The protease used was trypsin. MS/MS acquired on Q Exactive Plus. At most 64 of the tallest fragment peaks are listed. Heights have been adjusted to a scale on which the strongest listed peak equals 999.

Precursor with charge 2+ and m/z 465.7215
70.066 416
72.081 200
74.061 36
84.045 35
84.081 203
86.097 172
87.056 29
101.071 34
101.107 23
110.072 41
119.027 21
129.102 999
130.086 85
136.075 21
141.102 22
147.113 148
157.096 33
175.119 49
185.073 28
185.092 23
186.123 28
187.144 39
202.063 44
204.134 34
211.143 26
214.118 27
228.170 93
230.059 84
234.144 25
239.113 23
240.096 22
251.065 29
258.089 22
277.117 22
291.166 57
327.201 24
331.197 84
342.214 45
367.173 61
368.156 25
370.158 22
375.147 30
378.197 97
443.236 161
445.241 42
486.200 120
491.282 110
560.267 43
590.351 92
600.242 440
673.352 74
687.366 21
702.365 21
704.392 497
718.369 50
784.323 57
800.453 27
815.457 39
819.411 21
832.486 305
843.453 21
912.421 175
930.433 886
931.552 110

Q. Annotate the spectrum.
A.
70.066 imm. P
84.081 imm. K-NH3
86.097 imm. L/I
87.056 imm. N
101.107 imm. K
129.102 y(1)-H2O
130.086 y(1)-NH3
147.113 y(1)
214.118 y(4)-H2O^2+
234.144 y(2)
331.197 y(3)
445.241 y(4)
486.200 b(4)
600.242 b(5)
784.323 b(7)
930.433 precursor

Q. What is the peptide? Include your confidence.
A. C[+57.0215]DIPNPSK (0.85)

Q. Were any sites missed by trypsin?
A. No.

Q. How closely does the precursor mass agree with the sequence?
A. Error +0.8 ppm vs. calculated m/z 465.7211.